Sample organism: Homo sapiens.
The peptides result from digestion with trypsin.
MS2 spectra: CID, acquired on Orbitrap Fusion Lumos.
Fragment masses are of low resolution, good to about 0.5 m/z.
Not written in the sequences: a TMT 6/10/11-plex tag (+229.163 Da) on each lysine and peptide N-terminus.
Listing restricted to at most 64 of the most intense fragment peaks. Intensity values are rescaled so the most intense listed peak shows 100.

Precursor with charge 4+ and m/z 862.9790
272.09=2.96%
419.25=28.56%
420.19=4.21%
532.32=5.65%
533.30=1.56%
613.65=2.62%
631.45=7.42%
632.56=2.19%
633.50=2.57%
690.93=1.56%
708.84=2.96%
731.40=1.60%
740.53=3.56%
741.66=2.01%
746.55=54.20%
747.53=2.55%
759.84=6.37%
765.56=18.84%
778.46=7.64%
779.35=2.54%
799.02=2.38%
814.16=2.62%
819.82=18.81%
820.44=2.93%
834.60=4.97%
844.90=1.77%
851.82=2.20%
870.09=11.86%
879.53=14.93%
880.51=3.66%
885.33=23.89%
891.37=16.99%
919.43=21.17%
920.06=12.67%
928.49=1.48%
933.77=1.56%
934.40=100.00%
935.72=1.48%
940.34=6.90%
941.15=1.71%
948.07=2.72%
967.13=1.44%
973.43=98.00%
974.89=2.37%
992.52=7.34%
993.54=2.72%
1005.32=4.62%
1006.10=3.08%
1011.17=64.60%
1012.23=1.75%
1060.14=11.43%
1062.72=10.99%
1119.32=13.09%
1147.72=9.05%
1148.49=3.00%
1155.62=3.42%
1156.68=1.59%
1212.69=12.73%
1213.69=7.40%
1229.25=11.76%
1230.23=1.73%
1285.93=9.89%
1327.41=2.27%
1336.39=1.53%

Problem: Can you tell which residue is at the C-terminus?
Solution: Arginine, i.e. R.

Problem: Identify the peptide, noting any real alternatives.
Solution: EPPLELKDTDAAVGDNIGYITFVLFPR
Match confidence: 99%

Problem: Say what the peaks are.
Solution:
272.09	y2+
419.25	y3+
532.32	y4+
631.45	y5+
778.46	y6+
879.53	y7+
992.52	y8+
1155.62	y9+
1212.69	y10+
891.37	y16++
633.50	b7++
799.02	b10++
834.60	b11++
870.09	b12++
919.43	b13++
948.07	b14++
1062.72	b16++
1119.32	b17++
1147.72	b18++
1229.25	b19++
1285.93	b20++
420.19	y3+ isotope
533.30	y4+ isotope
632.56	y5+ isotope
779.35	y6+ isotope
993.54	y8+ isotope
1156.68	y9+ isotope
1213.69	y10+ isotope

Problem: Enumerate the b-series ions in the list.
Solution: b7, b10, b11, b12, b13, b14, b16, b17, b18, b19 and b20.

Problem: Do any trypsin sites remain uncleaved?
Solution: Yes, 1; the enzyme did not cut after K7.

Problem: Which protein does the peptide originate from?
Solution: Actin-related protein 2/3 complex subunit 2 (ARPC2, O15144), residues 204 to 230.